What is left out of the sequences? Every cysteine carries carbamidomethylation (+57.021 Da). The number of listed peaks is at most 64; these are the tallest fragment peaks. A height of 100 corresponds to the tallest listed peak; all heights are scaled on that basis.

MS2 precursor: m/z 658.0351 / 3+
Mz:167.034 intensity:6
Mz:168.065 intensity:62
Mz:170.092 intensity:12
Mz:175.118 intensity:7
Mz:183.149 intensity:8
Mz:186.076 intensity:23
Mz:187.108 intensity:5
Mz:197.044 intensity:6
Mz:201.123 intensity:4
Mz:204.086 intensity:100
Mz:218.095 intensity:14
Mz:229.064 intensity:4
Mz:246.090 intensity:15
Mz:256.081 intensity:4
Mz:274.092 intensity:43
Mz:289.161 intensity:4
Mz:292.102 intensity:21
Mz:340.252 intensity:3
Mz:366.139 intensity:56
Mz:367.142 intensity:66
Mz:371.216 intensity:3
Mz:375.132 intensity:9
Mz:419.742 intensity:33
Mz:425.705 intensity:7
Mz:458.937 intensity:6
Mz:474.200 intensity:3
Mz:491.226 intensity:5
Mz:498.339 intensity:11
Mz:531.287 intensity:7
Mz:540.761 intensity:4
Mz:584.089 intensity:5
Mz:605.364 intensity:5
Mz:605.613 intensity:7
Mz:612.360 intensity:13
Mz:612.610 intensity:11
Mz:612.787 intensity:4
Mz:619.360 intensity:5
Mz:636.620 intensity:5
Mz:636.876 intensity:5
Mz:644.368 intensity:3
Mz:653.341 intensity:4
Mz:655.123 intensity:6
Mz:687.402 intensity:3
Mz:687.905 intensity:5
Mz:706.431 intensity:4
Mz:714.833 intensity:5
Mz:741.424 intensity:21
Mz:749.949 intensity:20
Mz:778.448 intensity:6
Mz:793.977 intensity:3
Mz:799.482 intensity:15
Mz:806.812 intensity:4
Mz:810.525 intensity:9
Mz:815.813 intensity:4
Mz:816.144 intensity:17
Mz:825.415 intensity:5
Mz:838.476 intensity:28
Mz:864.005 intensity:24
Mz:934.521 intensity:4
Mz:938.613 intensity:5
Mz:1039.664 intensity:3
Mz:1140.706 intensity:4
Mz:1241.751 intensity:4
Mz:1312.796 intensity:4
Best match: NMEVSVATTTKAQIPILR
Confidence: firm
Modified residues: none; Elemental formula: C85H150N24O27S; Monoisotopic mass: 1971.0823 Da; Precursor error: +0.6 ppm; Bonds covered: 12 of 17; Observed mass: 1971.083 Da; Residues whose order the peaks leave open: N1-M2, A12-I14, P15-L17
Peak identities:
y16²⁺ 864.005
y14²⁺ 749.949
b2 246.090
y15²⁺ 799.482
a2 218.095
y4 498.339
y7 810.525
b3 375.132
y1 175.118
y8 938.613
b2-NH3 229.064
y13²⁺ 706.431
y11 1241.751
y12 1312.796
y10 1140.706
y9 1039.664
b4 474.200
Another precursor seems to contribute: RPVKLLSGGNTLHLVSTTKTEVIPPLIENR, charge 5, m/z 657.38; its peaks: y2 289.161, y4 531.287, y5 644.368, y6 741.424, y7 838.476

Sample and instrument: Digest: trypsin. The spectra were recorded with HCD fragmentation.